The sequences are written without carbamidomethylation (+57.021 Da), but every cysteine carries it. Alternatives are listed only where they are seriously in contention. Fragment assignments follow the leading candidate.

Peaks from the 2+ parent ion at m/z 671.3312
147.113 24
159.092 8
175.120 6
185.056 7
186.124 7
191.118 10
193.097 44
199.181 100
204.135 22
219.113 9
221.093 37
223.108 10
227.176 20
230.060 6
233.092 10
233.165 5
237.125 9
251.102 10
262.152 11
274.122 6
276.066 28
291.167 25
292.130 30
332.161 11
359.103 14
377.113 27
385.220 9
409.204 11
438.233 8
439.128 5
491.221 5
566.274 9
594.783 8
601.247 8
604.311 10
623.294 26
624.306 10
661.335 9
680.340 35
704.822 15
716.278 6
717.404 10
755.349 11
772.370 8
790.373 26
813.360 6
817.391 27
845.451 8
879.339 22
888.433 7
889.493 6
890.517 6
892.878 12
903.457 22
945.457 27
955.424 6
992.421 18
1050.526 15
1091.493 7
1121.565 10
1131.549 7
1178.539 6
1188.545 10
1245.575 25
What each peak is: 147.113 y1; 385.220 y3; 661.335 y5; 790.373 y6; 903.457 y7; 1050.526 y8; 1121.565 y9; 221.093 b2; 292.130 b3; 772.370 y6-H2O; 274.122 b3-H2O; 193.097 a2
Ranked matches:
- GYAFIEFEHTK	0.99
Modifications: none
Error: +5.8 ppm
Share of listed intensity explained: 25%
Cleavages seen: 7 of 10
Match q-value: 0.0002
Residues the ladder does not order: G1-Y2, F7-E8, H9-T10
Probable co-eluting peptide: IICDTYGGWGAHGGGAFSGK, charge 3, m/z 670.98; its peaks: 204.135 y2; 227.176 b2; 291.167 y3; 438.233 y4; 680.340 y8; 817.391 y9; 888.433 y10; 945.457 y11; 1245.575 y14

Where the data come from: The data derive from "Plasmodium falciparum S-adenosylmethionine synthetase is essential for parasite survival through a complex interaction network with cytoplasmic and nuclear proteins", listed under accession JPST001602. The sample: organism: Plasmodium falciparum; strain: NF54; extract: streptavidin pull-down of biotinylated proteins; method: nanoLC-MS/MS Orbitrap Exploris 480 DDA positive mode. The digestion used trypsin. For these spectra the fragmentation method was HCD.